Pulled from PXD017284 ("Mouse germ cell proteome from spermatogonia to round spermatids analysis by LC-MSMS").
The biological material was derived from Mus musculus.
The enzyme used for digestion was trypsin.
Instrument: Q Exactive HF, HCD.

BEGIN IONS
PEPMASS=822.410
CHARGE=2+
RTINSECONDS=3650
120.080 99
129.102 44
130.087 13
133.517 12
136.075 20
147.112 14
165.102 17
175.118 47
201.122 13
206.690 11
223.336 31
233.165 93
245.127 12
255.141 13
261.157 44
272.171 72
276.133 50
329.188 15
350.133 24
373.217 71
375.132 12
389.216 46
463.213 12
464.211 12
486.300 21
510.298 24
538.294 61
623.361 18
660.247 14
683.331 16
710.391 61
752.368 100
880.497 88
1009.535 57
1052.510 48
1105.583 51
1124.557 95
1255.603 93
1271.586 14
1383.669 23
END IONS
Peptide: IFQMDEGLSHITPR
Confidence in the match: high, 99%
Theoretical neutral mass: 1642.8137 Da; Backbone bonds with an ion: 11 of 13; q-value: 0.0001; Order not shown by the fragments: I1-F2, G7-L8
Peak identities: 175.118: y1 | 272.171: y2 | 373.217: y3 | 486.300: y4 | 623.361: y5 | 710.391: y6 | 880.497: y8 | 1009.535: y9 | 1124.557: y10 | 1255.603: y11 | 1383.669: y12 | 261.157: b2 | 389.216: b3 | 255.141: y2-17 | 683.331: y12-18^2+ | 233.165: a2 | 201.122: int. LS | 276.133: int. FQ | 375.132: int. QMD | 120.080: immonium F